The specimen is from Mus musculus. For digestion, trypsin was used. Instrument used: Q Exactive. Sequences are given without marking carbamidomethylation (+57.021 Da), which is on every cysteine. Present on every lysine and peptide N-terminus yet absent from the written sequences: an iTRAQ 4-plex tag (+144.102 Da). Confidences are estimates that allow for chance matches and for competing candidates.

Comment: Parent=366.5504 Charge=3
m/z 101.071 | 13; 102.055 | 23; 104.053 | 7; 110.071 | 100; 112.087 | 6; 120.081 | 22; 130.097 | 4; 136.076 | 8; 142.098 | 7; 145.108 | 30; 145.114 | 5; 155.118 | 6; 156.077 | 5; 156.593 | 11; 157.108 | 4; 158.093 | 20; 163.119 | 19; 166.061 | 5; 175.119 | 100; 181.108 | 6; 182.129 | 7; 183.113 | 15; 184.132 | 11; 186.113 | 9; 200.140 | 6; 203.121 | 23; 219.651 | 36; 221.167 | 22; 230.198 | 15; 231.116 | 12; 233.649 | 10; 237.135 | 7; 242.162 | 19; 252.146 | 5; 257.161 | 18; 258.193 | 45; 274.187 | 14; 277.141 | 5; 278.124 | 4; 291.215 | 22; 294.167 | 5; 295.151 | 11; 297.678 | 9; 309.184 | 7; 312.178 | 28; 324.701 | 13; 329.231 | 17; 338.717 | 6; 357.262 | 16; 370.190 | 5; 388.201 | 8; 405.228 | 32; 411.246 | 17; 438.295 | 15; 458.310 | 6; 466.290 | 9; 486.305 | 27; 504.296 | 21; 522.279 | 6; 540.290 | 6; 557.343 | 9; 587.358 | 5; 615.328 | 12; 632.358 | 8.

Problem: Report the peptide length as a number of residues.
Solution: Peptide length = 8 residues.

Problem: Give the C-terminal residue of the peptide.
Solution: R (arginine).

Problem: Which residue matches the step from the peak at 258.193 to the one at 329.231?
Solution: The residue mass of alanine (A) is 71.037, which matches the gap of 71.038.

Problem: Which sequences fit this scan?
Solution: LAHQVMVR
Certainty: 0.99
Lower-ranked matches: nothing close

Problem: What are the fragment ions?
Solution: 175.119 is y1, 274.187 is y2, 405.228 is y3, 203.121 is y3++, 504.296 is y4, 632.358 is y5, 258.193 is b1, 329.231 is b2, 466.290 is b3, 233.649 is b3++, 297.678 is b4++, 157.108 is y1-H2O, 158.093 is y1-NH3, 257.161 is y2-NH3, 388.201 is y3-NH3, 615.328 is y5-NH3, 230.198 is a1, 438.295 is a3, 231.116 is internal-VM, 101.071 is Q immonium, 104.053 is M immonium, 110.071 is H immonium, 112.087 is R-NH3 immonium, 145.108 is cleaved tag

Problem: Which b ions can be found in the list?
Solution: b1, b2, b3 and b4.